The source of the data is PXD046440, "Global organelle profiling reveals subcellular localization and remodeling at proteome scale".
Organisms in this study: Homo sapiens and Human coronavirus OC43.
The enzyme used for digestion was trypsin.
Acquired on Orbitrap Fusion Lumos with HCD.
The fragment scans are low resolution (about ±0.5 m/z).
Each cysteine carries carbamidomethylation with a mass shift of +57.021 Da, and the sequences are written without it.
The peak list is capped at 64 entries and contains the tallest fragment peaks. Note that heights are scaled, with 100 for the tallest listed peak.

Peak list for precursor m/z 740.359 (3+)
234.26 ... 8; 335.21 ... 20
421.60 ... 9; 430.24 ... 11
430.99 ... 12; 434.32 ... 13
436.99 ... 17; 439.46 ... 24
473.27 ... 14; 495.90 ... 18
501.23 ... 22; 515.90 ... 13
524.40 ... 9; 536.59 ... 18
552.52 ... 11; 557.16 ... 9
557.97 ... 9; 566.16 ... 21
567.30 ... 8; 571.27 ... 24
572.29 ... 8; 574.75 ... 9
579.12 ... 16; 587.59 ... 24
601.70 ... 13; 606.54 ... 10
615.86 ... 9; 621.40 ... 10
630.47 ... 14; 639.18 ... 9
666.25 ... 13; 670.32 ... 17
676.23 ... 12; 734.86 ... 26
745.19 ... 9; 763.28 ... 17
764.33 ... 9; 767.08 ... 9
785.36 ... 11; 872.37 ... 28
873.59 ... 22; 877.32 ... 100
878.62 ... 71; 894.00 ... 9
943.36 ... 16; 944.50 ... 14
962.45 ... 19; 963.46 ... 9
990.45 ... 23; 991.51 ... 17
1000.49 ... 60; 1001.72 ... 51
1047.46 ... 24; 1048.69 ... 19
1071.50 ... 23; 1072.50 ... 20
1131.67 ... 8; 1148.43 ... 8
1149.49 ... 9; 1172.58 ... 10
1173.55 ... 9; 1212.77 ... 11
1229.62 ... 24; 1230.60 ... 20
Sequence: ERFENSNIGTAGASDVHVTSK
Estimated confidence: confident, 98%
Share of listed intensity explained: 54%; Cleavages seen: 15 of 20; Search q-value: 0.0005; From protein: A-kinase anchor protein 13 (AKAP13, Q12802); Residues: 506-526; Organism: Homo sapiens; Observed mass: 2218.055 Da; Order taken from the database: E1-N5, S20-K21
Peak labels: 234.26 [y2], 335.21 [y3], 434.32 [y4], 439.46 [b7^2+], 495.90 [b8^2+], 501.23 [y10^2+], 524.40 [b9^2+], 536.59 [y11^2+], 571.27 [y5], 572.29 [y5 iso1], 574.75 [b10^2+], 670.32 [y6], 676.23 [b5], 763.28 [b6], 764.33 [b6 iso1], 785.36 [y7], 872.37 [y8], 877.32 [b7], 943.36 [y9], 962.45 [a8], 990.45 [b8], 991.51 [b8 iso1], 1000.49 [y10], 1047.46 [b9], 1071.50 [y11], 1072.50 [y11 iso1], 1148.43 [b10], 1172.58 [y12], 1229.62 [y13], 1230.60 [y13 iso1]